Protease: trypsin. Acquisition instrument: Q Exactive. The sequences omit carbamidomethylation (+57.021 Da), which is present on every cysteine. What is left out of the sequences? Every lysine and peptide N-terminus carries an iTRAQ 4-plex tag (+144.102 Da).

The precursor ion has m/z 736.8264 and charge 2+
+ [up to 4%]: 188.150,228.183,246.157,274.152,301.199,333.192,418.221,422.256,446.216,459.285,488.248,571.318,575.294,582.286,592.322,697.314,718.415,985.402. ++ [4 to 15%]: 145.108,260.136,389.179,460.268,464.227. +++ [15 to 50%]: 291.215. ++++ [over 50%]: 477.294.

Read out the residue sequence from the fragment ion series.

The precursor ion (m/z 736.8264, charge 2+) has a neutral mass of 1471.638 Da.

y ions in order from the C-terminus, measured from water plus a proton (19.018):
y1 291.215: +272.197 = K(+144.10)
y2 422.256: +131.041 = M
y3 582.286: +160.030 = C(+57.02)
y4 697.314: +115.028 = D
y6 985.402: +288.088 = tentatively C(+57.02) + Q, order unknown
Between the last y ion and the whole peptide (MH+): 487.24 = a gap (residues unknown)

b ladder (N-terminus first), start = proton (1.007):
b1 274.152: +273.145 = E with the terminal +144.10
b2 389.179: +115.027 = D
b3 488.248: +99.069 = V

So far the sequence reads EDV{288.088}DCMK, with masses in place of the unread parts.

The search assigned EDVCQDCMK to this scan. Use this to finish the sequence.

288.088: C(+57.02)Q, 288.089 by calculation
Its calculated mass is 1471.635 Da, and the precursor gives 1471.638.

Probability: 99%
Fragment matches: y1+ = 291.215 | b2+ = 389.179 | cleaved tag = 145.108 | y3+ = 582.286 | b3+ = 488.248 | y2+ = 422.256 | b1+ = 274.152 | y4+ = 697.314 | y6+ = 985.402 | a1+ = 246.157